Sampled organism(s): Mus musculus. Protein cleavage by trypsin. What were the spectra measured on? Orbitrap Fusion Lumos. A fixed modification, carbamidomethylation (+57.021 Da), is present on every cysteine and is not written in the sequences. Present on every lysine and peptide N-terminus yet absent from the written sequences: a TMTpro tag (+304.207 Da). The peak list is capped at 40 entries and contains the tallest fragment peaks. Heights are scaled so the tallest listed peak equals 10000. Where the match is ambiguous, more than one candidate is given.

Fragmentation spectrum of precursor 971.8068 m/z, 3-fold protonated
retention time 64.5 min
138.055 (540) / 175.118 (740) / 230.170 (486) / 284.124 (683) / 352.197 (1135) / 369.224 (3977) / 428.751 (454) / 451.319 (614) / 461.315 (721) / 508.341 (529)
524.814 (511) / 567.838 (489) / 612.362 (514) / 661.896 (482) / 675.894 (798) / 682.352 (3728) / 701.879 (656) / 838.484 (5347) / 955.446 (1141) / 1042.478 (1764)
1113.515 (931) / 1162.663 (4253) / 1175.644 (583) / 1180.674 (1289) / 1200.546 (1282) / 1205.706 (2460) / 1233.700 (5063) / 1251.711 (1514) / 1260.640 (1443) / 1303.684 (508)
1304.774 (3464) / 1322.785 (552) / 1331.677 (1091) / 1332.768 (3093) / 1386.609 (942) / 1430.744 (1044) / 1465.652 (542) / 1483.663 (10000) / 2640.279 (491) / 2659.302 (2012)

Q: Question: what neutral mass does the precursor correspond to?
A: Taking the proton mass 1.00728 off the m/z and then multiplying by 3 gives 2912.399 Da.

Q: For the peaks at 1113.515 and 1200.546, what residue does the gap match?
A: The step is 87.031; serine (S) has residue mass 87.032 and matches it.

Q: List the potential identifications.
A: RPGGPS[Phospho]PLNAVPGESASGSEPSEPPR (0.99)

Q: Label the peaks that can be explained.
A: 175.118 -> y1; 284.124 -> internal PGE; 352.197 -> y3-NH3; 369.224 -> y3; 461.315 -> b1; 524.814 -> b8-H3PO4++; 682.352 -> y6; 838.484 -> b6-H3PO4; 955.446 -> y9; 1042.478 -> y10; 1113.515 -> y11; 1162.663 -> b9-H3PO4; 1200.546 -> y12; 1233.700 -> b10-H3PO4; 1260.640 -> b9; 1303.684 -> a10; 1331.677 -> b10; 1332.768 -> b11-H3PO4; 1386.609 -> y14; 1430.744 -> b11; 1465.652 -> y15-H2O; 1483.663 -> y15

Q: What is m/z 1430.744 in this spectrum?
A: It is b11 at m/z 1430.744: the first 11 residues (RPGGPSPLNAV), charge 1+.